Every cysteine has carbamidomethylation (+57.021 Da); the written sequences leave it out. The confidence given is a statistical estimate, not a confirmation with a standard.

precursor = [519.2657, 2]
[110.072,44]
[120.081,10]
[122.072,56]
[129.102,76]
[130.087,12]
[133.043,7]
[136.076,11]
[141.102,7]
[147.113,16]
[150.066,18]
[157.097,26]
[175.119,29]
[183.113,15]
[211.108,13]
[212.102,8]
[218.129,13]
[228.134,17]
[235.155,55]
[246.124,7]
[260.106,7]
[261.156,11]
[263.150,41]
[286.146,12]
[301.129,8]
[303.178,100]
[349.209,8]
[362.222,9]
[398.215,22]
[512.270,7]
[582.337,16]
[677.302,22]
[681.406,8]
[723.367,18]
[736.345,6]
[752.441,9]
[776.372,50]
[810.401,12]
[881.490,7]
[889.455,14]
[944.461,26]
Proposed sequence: LNSPNYTTK, 90%
Mods: none; Molecular formula: C45H72N12O16; Calculated mass: 1036.5189 Da; Precursor mass error: -2.0 ppm; Matched intensity: 22%; Backbone bonds with an ion: 5 of 8; Precursor neutral mass: 1036.517 Da
Peak assignments: y1-H2O = 129.102; y1-NH3 = 130.087; imm Y = 136.076; y1 = 147.113; b2-NH3 = 211.108; b2 = 228.134; y3 = 349.209; y4 = 512.270; y6 = 723.367; y7 = 810.401

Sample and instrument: Species listed for the study: Spodoptera frugiperda and Trichoplusia ni. Experimental condition: strain: Sf21; material: cells; extract: tryptic peptides, high pH reversed-phase prefractionated; method: MaxQuant Andromeda peak list, HCD FTMS. The proteins were cleaved with trypsin. The software merged each recognised isotope cluster into one peak at charge 1.